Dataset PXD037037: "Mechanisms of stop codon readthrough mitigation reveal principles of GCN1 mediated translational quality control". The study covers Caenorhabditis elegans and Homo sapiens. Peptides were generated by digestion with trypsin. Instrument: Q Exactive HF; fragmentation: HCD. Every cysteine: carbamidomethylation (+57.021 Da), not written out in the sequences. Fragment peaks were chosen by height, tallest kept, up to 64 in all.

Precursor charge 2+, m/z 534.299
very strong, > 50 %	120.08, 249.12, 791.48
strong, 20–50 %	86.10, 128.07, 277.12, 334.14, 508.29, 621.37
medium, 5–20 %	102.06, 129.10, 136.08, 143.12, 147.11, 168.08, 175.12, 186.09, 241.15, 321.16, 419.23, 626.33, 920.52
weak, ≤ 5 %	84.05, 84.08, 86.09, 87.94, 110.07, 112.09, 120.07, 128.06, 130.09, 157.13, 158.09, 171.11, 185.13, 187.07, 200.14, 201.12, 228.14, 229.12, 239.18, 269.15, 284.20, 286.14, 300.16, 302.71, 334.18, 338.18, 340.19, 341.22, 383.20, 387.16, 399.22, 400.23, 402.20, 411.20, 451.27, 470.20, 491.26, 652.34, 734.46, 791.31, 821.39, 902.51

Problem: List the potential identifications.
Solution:
1. FEGLLGLYR	0.99

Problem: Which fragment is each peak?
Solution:
- 175.12: y1
- 338.18: y2
- 451.27: y3
- 508.29: y4
- 621.37: y5
- 734.46: y6
- 791.48: y7
- 920.52: y8
- 277.12: b2
- 334.14: b3
- 158.09: y1-NH3
- 321.16: y2-NH3
- 491.26: y4-NH3
- 902.51: y8-H2O
- 249.12: a2
- 143.12: int GL-CO
- 171.11: int GL
- 187.07: int EG
- 284.20: int GLL
- 300.16: int EGL
- 341.22: int GLLG
- 84.05: imm E-H2O
- 86.10: imm L/I
- 102.06: imm E
- 112.09: imm R-NH3
- 120.08: imm F
- 136.08: imm Y

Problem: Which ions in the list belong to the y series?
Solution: y1, y2, y3, y4, y5, y6, y7 and y8.

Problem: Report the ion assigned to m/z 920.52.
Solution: m/z 920.52 corresponds to y8, i.e. the last 8 residues (EGLLGLYR), charge 1+.